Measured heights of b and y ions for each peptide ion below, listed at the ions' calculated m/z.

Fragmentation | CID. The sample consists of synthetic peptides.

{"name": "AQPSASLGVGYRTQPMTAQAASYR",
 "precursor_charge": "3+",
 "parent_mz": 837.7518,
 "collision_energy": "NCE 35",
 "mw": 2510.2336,
 "peaks": [[548.27, 3, "y_10^2+"], [655.34, 2, "b_7"], [708.87, 7, "b_14^2+"], [740.87, 3, "y_13^2+"], [811.43, 2, "b_9"], [850.91, 12, "y_15^2+"], [900.45, 3, "y_16^2+"], [928.96, 15, "y_17^2+"], [985.50, 3, "y_18^2+"], [1029.02, 7, "y_19^2+"], [1064.53, 3, "y_20^2+"], [1095.53, 7, "y_10"], [1108.05, 2, "y_21^2+"], [1156.58, 100, "y_22^2+"]]}

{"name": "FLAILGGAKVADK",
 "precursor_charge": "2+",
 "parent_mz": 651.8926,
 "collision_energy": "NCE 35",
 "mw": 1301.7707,
 "peaks": [[261.16, 21, "b_2"], [262.14, 4, "y_2"], [332.20, 31, "b_3"], [333.18, 8, "y_3"], [373.21, 3, "y_8^2+"], [429.76, 10, "y_9^2+"], [432.25, 6, "y_4"], [445.28, 24, "b_4"], [486.30, 17, "y_10^2+"], [521.33, 1, "b_11^2+"], [521.82, 46, "y_11^2+"], [558.36, 10, "b_5"], [560.34, 6, "y_5"], [578.84, 7, "b_12^2+"], [615.39, 6, "b_6"], [631.38, 8, "y_6"], [672.41, 2, "b_7"], [688.40, 18, "y_7"], [743.45, 4, "b_8"], [745.42, 100, "y_8"], [858.50, 69, "y_9"], [871.54, 3, "b_9"], [970.61, 7, "b_10"], [971.59, 19, "y_10"], [1041.65, 7, "b_11"], [1042.63, 25, "y_11"], [1155.71, 1, "y_12"], [1156.67, 13, "b_12"]]}

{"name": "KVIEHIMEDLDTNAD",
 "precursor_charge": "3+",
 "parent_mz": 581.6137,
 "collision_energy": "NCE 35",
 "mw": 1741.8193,
 "peaks": [[205.08, 3, "y_2"], [420.17, 1, "y_4"], [426.24, 1, "b_7^2+"], [470.30, 5, "b_4"], [490.77, 4, "b_8^2+"], [548.28, 5, "b_9^2+"], [604.82, 7, "b_10^2+"], [662.33, 26, "b_11^2+"], [712.86, 22, "b_12^2+"], [720.44, 1, "b_6"], [769.88, 92, "b_13^2+"], [805.40, 100, "b_14^2+"], [807.87, 3, "y_14^2+"]]}